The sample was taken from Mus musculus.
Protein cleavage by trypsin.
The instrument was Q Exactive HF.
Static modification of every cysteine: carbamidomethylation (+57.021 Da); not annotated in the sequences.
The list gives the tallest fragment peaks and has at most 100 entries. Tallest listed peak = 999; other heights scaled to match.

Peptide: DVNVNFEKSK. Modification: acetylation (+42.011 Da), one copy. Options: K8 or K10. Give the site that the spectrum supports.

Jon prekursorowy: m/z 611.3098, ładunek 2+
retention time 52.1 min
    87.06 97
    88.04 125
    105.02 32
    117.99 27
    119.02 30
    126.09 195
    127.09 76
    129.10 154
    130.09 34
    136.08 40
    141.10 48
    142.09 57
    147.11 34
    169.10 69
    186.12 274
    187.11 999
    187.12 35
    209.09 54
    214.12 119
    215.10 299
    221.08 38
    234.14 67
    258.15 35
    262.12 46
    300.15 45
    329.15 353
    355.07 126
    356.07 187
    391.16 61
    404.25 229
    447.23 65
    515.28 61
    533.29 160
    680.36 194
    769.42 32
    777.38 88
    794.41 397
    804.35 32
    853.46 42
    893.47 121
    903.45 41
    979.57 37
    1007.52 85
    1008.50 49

Modification site K8, peptide DVNVNFEK(ac)SK. A fit to y1 at 147.11 and y2 at 234.14 is obtained with K8 and not with K10.

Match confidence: very strong, 99%
Assigned peaks: 87.06 -> Imm-N, 88.04 -> a1, 126.09 -> Imm-K(ac)-NH3, 129.10 -> y1-H2O, 130.09 -> y1-NH3, 147.11 -> y1, 186.12 -> int VN-CO, 187.11 -> a2, 214.12 -> int VN, 215.10 -> b2, 234.14 -> y2, 258.15 -> int K(ac)S, 262.12 -> int NF, 300.15 -> int EK(ac), 329.15 -> b3, 391.16 -> int NFE, 404.25 -> y3, 447.23 -> int FEK(ac), 515.28 -> y4-H2O, 533.29 -> y4, 680.36 -> y5, 777.38 -> y6-NH3, 794.41 -> y6, 893.47 -> y7, 1007.52 -> y8